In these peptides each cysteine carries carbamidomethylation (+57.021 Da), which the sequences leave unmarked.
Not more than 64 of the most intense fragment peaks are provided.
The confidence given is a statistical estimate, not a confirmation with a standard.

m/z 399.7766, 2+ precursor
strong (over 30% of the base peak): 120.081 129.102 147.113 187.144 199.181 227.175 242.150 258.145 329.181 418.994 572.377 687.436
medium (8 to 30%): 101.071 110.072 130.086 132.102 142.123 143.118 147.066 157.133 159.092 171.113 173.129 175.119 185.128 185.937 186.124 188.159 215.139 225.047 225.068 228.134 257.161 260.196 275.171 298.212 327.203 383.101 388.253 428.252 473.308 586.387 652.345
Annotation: 199.181 a2, 572.377 y5, 258.145 y2-NH3, 227.175 b2, 129.102 y1-H2O, 147.113 y1, 298.212 b3, 388.253 y3, 257.161 y2-H2O, 275.171 y2, 101.071 imm Q, 130.086 y1-NH3
Possible peptides: {"LLALIQK": "98%"}
Modifications: none; Elemental formula: C38H71N9O9; Matched intensity: 38%; Species: Chlamydomonas reinhardtii; Observed mass: 797.539 Da

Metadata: Species: Chlamydomonas reinhardtii. Sample conditions: strain: 21gr (CC-1690, mt+); genotype: wild type; material: cilia. The protein sample was treated with trypsin for digestion. Instrument: Q Exactive HF; fragmentation: HCD.